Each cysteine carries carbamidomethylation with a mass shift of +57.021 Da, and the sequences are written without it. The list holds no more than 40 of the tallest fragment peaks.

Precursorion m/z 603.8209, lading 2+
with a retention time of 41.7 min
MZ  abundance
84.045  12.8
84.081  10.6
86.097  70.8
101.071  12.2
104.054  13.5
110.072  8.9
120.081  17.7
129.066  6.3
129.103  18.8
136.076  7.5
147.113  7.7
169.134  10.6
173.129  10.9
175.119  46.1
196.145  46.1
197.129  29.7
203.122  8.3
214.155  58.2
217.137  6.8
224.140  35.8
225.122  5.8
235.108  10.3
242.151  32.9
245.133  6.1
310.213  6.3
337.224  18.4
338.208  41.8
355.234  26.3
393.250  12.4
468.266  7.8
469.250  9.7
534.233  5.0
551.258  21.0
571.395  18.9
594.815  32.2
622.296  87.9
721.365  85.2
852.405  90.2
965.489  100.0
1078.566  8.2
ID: QLLMVANFDR, probability 0.99
Formula: C53H87N15O15S
Precursor error: +3.8 ppm
Share of listed intensity explained: 80%
Backbone bonds with an ion: 7 of 9
Measured neutral mass: 1205.627 Da
Order not fixed by the main ion series: N7-D9
Matched peaks: Imm-Q-NH3 (84.045), Imm-L/I (86.097), a_1 (101.071), Imm-M (104.054), Imm-F (120.081), y_1 (175.119), a_2 (214.155), internal LM-CO (217.137), b_2-H2O (224.140), b_2-NH3 (225.122), b_2 (242.151), internal LM (245.133), b_3-H2O (337.224), b_3-NH3 (338.208), b_3 (355.234), b_4-H2O (468.266), b_4-NH3 (469.250), y_4-NH3 (534.233), y_4 (551.258), precursor-H2O^2 (594.815), y_5 (622.296), y_6 (721.365), y_7 (852.405), y_8 (965.489), y_9 (1078.566)

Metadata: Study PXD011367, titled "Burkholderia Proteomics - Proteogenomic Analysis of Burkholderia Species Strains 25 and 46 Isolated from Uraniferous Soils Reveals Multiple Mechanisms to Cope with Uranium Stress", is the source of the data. Species: Burkholderia sp. H5.7(2011). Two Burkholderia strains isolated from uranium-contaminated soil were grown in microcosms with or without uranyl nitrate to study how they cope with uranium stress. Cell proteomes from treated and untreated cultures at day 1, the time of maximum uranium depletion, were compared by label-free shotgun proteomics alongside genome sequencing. Sample conditions: strain: SRS-46; genome: SAMN08567954; material: cells; treatment: untreated (no uranium); dose: 0 µM uranium; time: 1 day; medium: 4 M medium with 0.04% yeast extract. Enzyme used for proteolysis: trypsin. Run on Q Exactive.